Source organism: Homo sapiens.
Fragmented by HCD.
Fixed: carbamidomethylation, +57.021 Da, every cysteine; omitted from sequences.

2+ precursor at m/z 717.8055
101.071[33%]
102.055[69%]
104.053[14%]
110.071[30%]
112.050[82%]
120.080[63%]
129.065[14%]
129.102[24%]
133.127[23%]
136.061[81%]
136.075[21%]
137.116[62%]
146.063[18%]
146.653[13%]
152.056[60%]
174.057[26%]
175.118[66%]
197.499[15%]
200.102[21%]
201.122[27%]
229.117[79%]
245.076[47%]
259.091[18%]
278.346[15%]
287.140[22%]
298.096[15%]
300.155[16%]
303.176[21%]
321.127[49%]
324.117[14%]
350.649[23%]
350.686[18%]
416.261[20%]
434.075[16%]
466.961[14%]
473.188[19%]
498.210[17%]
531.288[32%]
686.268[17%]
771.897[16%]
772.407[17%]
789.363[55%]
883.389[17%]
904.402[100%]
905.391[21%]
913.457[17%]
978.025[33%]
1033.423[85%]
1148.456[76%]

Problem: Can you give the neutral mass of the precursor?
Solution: Neutral mass = 2 × (m/z − 1.00728) = 1433.596 Da.

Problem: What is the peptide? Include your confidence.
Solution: [Acetyl]-MLDEDEEDLQR
Estimated confidence: 99%

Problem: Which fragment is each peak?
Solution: 101.071 = imm. Q, 102.055 = imm. E, 104.053 = imm. M, 146.063 = a_1, 174.057 = b_1, 175.118 = y_1, 287.140 = b_2, 303.176 = y_2, 416.261 = y_3, 473.188 = int. LDED, 531.288 = y_4, 789.363 = y_6, 904.402 = y_7, 1033.423 = y_8, 1148.456 = y_9

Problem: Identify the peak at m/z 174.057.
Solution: Assignment for m/z 174.057: b_1, i.e. the first residue (M), charge 1+.

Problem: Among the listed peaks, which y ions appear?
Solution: y1, y2, y3, y4, y6, y7, y8 and y9.

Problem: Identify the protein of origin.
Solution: Ataxin-3 (ATXN3, P54252), residues 221 to 231.